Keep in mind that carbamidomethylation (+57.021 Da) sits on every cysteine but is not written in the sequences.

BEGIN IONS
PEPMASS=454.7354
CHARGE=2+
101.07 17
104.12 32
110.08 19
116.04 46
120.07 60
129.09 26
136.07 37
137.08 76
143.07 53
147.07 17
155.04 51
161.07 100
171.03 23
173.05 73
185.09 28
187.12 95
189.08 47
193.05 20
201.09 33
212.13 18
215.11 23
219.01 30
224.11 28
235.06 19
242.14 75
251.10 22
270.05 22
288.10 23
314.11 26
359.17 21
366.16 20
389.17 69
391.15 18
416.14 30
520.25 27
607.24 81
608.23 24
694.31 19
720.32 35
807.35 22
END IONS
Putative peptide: TSLSMFSK(+8) - 99%
PTMs: a heavy SILAC label on K8
Monoisotopic mass: 907.4565 Da
Error: -0.2 ppm
Explained intensity: 50%
Source protein: Sorting nexin-2 (SNX2, O60749)
Position in protein: 168-175
Precursor neutral mass: 907.456 Da
Stretches of unproven order: S4-F6
Fragment annotation:
155.04  y1
242.14  y2
607.24  y5
720.32  y6
807.35  y7
189.08  b2
137.08  y1-H2O
224.11  y2-H2O
171.03  b2-H2O
161.07  a2
389.17  y3 or b4
520.25  y4 or b5
104.12  Imm-M
120.07  Imm-F
608.23  y5 M+1

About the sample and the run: Sample species: Homo sapiens. Measured on Orbitrap Fusion. The fragment scans are low resolution (about ±0.5 m/z).